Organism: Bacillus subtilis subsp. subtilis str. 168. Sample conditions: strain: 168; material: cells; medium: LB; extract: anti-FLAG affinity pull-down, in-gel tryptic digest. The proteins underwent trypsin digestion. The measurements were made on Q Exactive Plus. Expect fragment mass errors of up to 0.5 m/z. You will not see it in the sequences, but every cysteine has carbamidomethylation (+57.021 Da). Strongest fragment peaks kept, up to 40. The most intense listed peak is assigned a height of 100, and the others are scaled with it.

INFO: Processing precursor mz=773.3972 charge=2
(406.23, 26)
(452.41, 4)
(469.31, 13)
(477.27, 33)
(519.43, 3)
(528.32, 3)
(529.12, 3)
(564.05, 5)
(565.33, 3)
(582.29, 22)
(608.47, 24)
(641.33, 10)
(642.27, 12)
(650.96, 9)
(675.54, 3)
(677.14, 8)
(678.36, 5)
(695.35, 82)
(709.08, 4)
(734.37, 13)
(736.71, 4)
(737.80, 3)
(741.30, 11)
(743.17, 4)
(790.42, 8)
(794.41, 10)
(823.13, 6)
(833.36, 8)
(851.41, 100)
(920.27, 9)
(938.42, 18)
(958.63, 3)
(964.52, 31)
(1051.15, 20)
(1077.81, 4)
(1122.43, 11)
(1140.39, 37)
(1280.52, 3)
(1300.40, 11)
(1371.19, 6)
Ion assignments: 406.23 is y3 +CAR, 477.27 is y4 +A, 608.47 is y5 +M, 794.41 is y7 +VS, 851.41 is y8 +G, 964.52 is y9 +L, 1077.81 is y10 +I, 469.31 is b5, 582.29 is b6 +I, 938.42 is b10, 1140.39 is b12 +MA, 452.41 is b5-NH3, 565.33 is b6-NH3, 734.37 is b8-H2O, 1122.43 is b12-H2O, 695.35 is y6 or b7, 833.36 is y8-H2O or b9-H2O
Interpretation: (+42.01)-LGANAILGVSMACAR 0.85
Mods: acetylation on the N-terminus
Precursor mass error: -0.3 ppm
Intensity explained: 74%
Taxon: Bacillus subtilis
Order not fixed by the main ion series: L1-A5, V9-S10, C13-R15